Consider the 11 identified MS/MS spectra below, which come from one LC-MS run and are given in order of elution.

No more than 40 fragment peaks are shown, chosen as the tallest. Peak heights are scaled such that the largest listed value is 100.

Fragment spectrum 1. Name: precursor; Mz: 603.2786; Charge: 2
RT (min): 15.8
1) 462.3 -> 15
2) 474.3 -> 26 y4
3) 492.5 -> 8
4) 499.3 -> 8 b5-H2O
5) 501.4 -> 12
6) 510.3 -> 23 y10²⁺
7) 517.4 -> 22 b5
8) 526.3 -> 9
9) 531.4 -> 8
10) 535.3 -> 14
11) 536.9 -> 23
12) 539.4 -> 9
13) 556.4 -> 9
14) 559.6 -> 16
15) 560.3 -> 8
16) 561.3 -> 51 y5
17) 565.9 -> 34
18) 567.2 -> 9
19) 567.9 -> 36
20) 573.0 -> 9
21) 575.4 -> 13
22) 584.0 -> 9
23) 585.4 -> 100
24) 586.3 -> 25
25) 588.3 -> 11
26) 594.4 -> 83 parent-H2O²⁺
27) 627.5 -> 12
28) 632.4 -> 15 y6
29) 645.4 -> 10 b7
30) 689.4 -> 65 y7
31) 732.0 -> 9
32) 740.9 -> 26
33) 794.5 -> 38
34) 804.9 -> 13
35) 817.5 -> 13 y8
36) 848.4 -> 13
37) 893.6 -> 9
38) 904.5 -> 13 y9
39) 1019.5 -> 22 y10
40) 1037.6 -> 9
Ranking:
1. SVDSQGASGQNR | firm, 99%
Matched intensity: 41% | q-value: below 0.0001 | Neutral mass: 1204.543 Da

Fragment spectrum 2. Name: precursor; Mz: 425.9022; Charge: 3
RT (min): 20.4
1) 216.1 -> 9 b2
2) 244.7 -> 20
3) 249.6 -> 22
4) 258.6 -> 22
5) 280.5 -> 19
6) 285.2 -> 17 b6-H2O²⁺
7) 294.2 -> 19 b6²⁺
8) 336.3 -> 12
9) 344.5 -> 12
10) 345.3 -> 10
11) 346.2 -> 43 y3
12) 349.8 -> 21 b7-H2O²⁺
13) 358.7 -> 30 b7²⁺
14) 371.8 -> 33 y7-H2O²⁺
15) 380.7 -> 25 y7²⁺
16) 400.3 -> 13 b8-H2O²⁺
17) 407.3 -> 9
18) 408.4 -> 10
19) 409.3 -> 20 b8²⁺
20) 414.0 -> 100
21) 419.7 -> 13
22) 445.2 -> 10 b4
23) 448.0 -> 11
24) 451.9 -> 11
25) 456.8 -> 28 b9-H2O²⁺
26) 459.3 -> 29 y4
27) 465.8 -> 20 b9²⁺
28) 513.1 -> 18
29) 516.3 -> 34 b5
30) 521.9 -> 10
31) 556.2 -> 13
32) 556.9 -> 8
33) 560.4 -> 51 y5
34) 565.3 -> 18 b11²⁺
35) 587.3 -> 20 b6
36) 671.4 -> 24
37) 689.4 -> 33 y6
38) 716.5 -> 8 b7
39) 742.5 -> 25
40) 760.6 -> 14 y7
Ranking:
1. SKQTAAETLAQK | firm, 99%
Matched intensity: 57% | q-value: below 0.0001 | Neutral mass: 1274.685 Da

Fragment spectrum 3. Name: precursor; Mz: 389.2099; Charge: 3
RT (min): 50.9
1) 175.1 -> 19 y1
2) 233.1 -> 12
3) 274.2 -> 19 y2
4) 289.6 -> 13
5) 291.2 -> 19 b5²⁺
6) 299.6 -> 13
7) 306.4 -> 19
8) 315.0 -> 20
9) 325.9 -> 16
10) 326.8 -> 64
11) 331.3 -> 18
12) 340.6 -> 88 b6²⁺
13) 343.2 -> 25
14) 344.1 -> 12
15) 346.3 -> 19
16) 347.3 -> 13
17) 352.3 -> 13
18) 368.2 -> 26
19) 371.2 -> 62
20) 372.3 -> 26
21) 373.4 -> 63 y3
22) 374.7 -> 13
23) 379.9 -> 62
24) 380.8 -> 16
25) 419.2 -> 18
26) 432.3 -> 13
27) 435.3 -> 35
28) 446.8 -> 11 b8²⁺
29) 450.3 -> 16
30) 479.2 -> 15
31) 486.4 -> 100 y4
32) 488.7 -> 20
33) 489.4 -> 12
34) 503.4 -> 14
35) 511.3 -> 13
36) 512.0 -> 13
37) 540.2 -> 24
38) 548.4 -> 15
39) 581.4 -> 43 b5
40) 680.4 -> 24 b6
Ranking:
1. HAPC[Carbamidomethyl]DVLVVR | firm, 99%
Matched intensity: 37% | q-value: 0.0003 | Neutral mass: 1164.608 Da

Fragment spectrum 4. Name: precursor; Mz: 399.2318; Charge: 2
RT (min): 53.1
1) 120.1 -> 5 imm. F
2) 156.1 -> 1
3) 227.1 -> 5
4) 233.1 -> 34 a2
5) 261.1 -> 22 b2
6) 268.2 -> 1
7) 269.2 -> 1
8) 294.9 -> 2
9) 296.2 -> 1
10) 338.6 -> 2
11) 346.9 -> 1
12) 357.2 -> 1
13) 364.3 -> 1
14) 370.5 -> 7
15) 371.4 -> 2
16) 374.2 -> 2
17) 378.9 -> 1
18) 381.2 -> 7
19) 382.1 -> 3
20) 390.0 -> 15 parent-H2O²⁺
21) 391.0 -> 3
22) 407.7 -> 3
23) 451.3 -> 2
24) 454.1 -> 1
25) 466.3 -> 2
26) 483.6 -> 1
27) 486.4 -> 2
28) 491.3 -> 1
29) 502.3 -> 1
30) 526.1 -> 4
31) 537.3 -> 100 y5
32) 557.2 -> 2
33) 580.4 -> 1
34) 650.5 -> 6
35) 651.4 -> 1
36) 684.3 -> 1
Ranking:
1. LFATFAK | firm, 98%
Matched intensity: 71% | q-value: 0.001 | Neutral mass: 796.449 Da

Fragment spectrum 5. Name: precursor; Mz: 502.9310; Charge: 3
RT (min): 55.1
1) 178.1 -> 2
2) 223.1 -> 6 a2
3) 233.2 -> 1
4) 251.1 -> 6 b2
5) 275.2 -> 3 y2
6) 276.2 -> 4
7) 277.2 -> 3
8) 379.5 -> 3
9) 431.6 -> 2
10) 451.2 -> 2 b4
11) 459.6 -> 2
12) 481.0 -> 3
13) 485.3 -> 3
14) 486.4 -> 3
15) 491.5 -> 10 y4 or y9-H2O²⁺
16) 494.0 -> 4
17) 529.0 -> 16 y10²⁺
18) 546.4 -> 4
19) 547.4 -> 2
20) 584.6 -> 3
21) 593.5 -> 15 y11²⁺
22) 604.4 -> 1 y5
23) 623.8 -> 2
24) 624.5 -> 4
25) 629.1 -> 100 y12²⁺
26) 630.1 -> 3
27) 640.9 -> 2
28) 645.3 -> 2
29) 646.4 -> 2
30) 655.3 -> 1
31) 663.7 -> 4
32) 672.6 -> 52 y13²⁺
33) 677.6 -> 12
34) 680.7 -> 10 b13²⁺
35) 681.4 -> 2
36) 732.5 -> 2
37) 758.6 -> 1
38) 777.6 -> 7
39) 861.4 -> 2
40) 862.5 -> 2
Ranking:
1. YSAEGPQGLLTDKK | firm, 99%
Matched intensity: 71% | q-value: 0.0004 | Neutral mass: 1505.771 Da

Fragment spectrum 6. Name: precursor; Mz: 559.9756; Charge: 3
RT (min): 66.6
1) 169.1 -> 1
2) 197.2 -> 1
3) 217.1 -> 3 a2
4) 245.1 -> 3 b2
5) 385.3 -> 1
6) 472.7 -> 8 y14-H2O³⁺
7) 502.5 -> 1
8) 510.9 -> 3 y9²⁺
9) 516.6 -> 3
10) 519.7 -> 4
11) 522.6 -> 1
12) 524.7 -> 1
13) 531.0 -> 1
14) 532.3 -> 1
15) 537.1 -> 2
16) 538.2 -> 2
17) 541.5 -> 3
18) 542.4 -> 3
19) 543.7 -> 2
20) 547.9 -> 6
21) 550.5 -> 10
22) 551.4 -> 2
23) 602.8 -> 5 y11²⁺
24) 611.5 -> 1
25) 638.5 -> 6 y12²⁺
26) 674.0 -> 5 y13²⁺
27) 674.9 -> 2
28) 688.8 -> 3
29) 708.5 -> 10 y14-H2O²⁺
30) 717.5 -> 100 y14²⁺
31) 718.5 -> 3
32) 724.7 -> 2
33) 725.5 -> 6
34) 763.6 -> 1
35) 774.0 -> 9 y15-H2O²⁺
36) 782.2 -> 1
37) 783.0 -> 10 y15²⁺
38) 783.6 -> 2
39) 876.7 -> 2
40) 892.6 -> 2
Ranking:
1. IMSAAAIQGSQFIGKR | good, 90%
Matched intensity: 69% | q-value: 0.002 | Neutral mass: 1676.905 Da

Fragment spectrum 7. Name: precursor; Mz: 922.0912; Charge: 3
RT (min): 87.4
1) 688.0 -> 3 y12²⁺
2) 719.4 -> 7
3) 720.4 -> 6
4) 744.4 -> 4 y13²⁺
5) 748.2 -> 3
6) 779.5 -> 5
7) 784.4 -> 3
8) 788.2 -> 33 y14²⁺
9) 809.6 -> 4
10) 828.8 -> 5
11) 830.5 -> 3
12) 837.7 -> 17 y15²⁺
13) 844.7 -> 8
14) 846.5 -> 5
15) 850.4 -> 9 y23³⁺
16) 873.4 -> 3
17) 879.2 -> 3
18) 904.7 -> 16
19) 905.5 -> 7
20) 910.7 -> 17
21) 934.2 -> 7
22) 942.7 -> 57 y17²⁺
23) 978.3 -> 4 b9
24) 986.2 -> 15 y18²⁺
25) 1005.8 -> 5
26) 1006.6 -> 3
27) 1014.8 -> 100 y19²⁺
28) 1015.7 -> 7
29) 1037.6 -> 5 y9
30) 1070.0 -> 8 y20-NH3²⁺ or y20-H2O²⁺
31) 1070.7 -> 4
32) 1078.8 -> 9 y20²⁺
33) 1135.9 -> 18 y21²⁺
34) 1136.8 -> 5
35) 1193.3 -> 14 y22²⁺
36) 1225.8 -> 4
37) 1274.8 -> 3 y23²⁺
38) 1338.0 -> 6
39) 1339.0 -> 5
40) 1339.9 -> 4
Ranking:
1. ESYDNQGSPIVSLTHVNNYGGQDNR | firm, 99%
Matched intensity: 67% | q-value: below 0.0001 | Neutral mass: 2763.252 Da

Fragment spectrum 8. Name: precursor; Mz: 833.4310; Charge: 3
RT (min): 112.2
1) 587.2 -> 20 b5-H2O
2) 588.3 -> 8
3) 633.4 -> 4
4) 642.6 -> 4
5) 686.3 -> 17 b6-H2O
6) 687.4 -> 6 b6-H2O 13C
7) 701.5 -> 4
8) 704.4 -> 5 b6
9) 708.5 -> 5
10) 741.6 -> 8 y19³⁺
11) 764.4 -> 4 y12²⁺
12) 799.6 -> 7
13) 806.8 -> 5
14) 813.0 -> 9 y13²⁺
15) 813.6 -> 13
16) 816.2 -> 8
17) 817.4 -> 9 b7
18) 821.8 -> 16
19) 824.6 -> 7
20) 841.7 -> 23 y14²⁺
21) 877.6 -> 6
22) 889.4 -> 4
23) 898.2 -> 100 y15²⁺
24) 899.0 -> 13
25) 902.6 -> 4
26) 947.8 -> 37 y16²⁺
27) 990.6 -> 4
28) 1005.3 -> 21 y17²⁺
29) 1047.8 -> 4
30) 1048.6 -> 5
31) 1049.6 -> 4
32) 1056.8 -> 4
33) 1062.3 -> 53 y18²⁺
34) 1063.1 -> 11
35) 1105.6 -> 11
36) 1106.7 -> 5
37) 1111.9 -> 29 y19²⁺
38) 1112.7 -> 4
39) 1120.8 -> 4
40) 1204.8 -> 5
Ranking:
1. EFVNDVLGPQDDITKFEYLKK | firm, 99%
Matched intensity: 66% | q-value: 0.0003 | Neutral mass: 2497.271 Da

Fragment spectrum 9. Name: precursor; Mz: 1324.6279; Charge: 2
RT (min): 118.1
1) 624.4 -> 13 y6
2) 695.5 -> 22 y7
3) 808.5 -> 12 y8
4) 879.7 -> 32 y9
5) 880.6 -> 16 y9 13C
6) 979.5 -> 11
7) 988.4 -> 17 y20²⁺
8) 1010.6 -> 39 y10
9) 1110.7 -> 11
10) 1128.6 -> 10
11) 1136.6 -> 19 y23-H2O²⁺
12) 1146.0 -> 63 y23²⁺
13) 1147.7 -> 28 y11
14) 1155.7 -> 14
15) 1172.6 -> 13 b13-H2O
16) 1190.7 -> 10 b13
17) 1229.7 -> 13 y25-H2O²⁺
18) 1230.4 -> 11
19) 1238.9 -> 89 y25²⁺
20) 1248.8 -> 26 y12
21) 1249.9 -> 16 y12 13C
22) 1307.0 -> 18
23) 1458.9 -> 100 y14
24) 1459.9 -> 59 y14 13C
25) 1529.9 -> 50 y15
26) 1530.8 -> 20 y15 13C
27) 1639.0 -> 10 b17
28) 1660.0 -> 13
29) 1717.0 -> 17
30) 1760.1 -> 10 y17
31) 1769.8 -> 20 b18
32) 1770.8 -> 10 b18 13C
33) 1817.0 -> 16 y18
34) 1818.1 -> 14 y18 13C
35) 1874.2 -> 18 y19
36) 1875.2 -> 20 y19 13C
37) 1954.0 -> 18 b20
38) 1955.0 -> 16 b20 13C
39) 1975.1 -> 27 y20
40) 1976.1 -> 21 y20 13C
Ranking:
1. GDADAMITGGTEAPITHMAIAGFSASR | firm, 99%
Matched intensity: 89% | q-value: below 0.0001 | Neutral mass: 2647.241 Da

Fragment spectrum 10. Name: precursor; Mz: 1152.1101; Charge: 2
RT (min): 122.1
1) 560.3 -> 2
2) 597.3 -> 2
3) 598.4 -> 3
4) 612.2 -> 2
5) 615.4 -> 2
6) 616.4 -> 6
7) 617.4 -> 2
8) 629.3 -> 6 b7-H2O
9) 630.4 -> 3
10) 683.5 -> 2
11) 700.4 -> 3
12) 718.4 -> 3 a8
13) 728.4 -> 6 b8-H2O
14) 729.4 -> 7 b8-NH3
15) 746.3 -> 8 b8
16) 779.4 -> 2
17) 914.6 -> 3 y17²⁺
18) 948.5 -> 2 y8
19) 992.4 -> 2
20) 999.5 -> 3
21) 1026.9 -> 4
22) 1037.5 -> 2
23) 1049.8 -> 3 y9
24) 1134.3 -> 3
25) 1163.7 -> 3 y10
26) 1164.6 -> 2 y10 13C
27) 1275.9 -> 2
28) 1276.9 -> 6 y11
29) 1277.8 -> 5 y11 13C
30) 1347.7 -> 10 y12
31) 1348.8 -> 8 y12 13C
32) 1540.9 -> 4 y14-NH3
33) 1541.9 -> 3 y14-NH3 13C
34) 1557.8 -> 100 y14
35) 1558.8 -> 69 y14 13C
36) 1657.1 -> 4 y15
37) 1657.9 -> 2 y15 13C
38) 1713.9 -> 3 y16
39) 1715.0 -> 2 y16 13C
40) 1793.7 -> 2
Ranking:
1. SFAGINGVPIALNTTDTEEIIK | good, 90%
Matched intensity: 85% | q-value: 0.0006 | Neutral mass: 2302.206 Da

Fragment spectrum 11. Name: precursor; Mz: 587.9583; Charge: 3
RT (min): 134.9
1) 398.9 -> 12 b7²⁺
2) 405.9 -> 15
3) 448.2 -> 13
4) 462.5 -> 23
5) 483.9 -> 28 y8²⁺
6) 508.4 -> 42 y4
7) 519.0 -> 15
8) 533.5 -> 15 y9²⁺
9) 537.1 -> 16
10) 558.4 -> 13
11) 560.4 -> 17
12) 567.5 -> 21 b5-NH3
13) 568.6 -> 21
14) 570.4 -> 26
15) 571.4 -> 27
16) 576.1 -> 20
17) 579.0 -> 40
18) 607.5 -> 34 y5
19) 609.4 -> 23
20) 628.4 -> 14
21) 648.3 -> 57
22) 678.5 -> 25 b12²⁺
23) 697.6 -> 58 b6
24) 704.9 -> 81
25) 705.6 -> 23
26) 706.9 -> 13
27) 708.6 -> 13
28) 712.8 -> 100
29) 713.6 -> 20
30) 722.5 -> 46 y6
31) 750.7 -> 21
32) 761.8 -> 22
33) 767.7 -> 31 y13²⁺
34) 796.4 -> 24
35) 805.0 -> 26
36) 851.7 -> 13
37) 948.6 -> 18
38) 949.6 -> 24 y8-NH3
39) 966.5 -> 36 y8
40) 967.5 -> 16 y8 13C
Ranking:
1. DLINQLVDEDVTEMK | firm, 99%
Matched intensity: 35% | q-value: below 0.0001 | Neutral mass: 1760.853 Da

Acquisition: Derived from Staphylococcus aureus subsp. aureus str. Newman. Digestion of the proteins employed trypsin. Fragmentation: CID. The fragment scans are low resolution (about ±0.5 m/z).